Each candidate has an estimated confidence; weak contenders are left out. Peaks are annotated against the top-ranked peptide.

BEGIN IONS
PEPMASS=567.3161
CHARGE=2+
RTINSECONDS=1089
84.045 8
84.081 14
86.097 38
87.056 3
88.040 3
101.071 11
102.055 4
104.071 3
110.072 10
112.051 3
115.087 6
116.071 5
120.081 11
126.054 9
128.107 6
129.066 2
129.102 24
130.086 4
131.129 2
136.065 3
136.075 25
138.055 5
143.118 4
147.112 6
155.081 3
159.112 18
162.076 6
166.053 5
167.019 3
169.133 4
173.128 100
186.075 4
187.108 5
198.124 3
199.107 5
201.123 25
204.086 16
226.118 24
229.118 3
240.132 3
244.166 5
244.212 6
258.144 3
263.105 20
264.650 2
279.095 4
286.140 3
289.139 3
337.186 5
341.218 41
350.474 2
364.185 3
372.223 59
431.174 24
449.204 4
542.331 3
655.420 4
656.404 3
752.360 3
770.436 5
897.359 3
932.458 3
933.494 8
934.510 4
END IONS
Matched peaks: 147.112: y1, 372.223: y3, 542.331: y5, 655.420: y6, 770.436: y7, 933.494: y8, 201.123: b2, 364.185: b3, 129.102: y1-H2O, 130.086: y1-NH3, 258.144: y2-NH3, 173.128: a2, 198.124: internal PQ-CO, 226.118: internal PQ, 229.118: internal DL, 279.095: internal YD, 286.140: internal DLG, 449.204: internal YDLG, 84.045: imm Q-NH3, 84.081: imm K-NH3, 86.097: imm L/I, 88.040: imm D, 101.071: imm Q, 136.075: imm Y
Assignment: TVYDLGIPQK (near certain)
Elemental formula: C52H84N12O16
Backbone bonds with an ion: 6 of 9
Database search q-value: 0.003
Organism: Homo sapiens
Neutral mass: 1132.618 Da
Stretches of unproven order: T1-V2, G6-I7, P8-Q9

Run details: Material from Homo sapiens was analysed. Conditions of this sample: material: kidney tumour tissue; clinical group: renal cell carcinoma; extract: HLA class I immunopeptides (W6/32 immunoprecipitation); fraction: 2. Note that the peptides were measured with no protease digestion. Data were collected on Q Exactive HF.